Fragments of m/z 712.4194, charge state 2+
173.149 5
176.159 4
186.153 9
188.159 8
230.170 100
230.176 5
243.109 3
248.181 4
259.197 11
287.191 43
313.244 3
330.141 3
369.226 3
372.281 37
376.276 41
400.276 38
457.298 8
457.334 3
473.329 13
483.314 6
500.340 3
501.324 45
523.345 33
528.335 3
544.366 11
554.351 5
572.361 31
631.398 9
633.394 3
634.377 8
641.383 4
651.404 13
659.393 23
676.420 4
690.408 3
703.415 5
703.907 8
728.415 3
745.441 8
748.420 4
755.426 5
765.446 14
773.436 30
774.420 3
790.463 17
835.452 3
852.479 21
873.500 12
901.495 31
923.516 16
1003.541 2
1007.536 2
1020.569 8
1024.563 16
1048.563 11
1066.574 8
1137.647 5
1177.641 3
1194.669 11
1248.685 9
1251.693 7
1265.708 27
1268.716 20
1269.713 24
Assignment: [+229.1629]-GLTASNQFK[+229.1629] (very strong, 99%)
Explained intensity: 77%
Cleavages seen: 8 of 8
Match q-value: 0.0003
From protein: FERM, ARHGEF and pleckstrin domain-containing protein 1 (Farp1, F1LYQ8)
Residues: 796-804
Fragment annotation:
y1: 376.28
y2: 523.35
y3: 651.40
y4: 765.45
y5: 852.48
y6: 923.52
y7: 1024.56
y8: 1137.65
b1: 287.19
b2: 400.28
b3: 501.32
b4: 572.36
b5: 659.39
b6: 773.44
b7: 901.50
b8: 1048.56
y3-H2O: 633.39
y3-NH3: 634.38
y4-NH3: 748.42
y5-NH3: 835.45
y7-NH3: 1007.54
b3-H2O: 483.31
b4-H2O: 554.35
b5-H2O: 641.38
b6-H2O: 755.43
a1: 259.20
a2: 372.28
a3: 473.33
a4: 544.37
a5: 631.40
a6: 745.44
a7: 873.50
a8: 1020.57
precursor-H2O 2+: 703.42
precursor-NH3 2+: 703.91
int. NQ: 243.11
int. SNQ: 330.14
intact tag: 230.17

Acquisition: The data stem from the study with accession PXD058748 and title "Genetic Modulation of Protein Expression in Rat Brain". Source organism: Rattus norvegicus. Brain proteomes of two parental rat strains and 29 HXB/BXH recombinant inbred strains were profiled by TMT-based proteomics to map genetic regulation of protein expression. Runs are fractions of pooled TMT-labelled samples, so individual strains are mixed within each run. Recorded for this sample: material: whole brain. Protein cleavage by trypsin. Instrument: Orbitrap Fusion; fragmentation: HCD.